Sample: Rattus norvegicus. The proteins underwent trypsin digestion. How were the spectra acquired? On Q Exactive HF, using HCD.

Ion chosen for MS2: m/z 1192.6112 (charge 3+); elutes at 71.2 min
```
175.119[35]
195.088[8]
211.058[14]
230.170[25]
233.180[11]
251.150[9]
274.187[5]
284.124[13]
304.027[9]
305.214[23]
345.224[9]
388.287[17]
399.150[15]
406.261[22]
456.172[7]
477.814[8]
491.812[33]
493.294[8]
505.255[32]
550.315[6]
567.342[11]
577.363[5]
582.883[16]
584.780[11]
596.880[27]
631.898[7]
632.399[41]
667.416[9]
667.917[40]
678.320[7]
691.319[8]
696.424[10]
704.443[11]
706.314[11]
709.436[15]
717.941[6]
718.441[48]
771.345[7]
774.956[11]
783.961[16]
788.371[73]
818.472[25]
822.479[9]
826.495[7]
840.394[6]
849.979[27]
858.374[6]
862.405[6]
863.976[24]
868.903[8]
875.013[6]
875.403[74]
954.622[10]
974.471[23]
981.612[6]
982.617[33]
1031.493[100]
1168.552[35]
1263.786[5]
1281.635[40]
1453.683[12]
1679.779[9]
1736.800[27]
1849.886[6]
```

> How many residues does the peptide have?
29 residues in total.

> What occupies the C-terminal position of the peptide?
Residue: arginine (R).

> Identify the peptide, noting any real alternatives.
(+304.21)-TSGK(+304.21)PIAATMC(+57.02)IGPEGDLHGVSPGEC(+57.02)AVR (prob. 99%)

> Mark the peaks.
mz,ion
1031.49,y(10)+
875.40,y(8)+
788.37,y(7)+
718.44,b(9)++
632.40,b(7)++
1281.64,y(12)+
667.92,b(8)++
175.12,y(1)+
1168.55,y(11)+
491.81,b(4)++
982.62,b(4)+
505.26,y(4)+
1736.80,y(17)+
596.88,b(6)++
863.98,b(11)++
974.47,y(9)+
305.21,intact tag
406.26,b(1)+
783.96,b(10)++
709.44,b(9)-H2O++
399.15,internal PEGD
284.12,internal GPE
1453.68,y(14)+
584.78,y(11)++
774.96,b(10)-H2O++
954.62,a(4)+
251.15,internal LH
1679.78,y(16)+
345.22,y(3)+
493.29,b(2)+
868.90,y(17)++
691.32,y(6)+
195.09,internal HG
771.35,y(7)-NH3+
858.37,y(8)-NH3+
550.32,b(3)+
840.39,y(16)++
1849.89,y(18)+
577.36,internal SGK(+304.21)
1263.79,b(7)+
274.19,y(2)+

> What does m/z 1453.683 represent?
m/z: 1453.683 | Ion: y(14)+ | Description: the last 14 residues (GDLHGVSPGECAVR), charge 1+

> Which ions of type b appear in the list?
b1, b2, b3, b4, b6, b7, b8, b9, b10 and b11.